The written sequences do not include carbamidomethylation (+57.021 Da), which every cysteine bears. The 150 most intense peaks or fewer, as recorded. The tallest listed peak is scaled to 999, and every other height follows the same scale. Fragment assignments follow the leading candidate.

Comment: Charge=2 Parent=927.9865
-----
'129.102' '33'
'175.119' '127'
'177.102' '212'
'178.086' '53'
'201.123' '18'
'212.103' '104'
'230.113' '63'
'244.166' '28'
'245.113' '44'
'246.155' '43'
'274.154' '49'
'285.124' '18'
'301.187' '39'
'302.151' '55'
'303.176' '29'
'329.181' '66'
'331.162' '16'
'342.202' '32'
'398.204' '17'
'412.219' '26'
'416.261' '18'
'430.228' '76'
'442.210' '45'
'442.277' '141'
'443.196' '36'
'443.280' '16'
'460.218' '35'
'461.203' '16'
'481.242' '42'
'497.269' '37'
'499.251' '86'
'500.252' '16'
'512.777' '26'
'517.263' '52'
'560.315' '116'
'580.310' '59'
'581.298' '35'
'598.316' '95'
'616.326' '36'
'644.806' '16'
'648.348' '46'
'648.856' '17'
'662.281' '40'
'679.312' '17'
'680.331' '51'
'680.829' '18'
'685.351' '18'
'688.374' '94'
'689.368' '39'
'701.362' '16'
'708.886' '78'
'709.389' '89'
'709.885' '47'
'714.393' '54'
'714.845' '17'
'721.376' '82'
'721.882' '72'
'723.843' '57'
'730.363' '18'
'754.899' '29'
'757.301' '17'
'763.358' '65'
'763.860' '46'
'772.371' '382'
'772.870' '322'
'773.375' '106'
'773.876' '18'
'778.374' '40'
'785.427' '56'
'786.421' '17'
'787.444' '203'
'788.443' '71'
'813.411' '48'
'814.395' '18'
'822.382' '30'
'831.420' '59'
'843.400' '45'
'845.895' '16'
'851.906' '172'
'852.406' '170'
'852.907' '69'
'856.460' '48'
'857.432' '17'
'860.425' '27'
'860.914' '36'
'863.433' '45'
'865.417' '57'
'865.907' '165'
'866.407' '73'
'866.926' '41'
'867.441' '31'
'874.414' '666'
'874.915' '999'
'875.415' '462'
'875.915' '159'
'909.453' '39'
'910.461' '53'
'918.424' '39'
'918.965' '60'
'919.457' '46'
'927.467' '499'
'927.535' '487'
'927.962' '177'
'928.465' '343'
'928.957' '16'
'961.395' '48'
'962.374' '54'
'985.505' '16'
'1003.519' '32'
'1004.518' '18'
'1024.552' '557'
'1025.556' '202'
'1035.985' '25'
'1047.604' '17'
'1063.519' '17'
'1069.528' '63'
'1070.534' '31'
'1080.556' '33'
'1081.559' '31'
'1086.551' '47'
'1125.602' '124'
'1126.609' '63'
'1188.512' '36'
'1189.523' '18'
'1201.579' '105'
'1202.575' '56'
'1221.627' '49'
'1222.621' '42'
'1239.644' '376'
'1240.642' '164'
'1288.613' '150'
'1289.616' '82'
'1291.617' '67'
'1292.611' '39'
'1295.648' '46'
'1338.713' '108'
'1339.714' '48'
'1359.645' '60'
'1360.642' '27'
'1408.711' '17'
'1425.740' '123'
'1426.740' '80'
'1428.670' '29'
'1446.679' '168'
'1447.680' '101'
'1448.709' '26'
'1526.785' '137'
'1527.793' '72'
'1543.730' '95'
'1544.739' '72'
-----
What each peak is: none
Proposed sequence: not identified
Precursor neutral mass: 1853.958 Da

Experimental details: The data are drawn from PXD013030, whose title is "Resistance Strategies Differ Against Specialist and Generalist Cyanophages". Sample conditions: organism: Synechococcus; treatment: cyanophage infection. The proteins were cleaved with trypsin. Peptides were fragmented with HCD and the spectra were recorded on Q Exactive.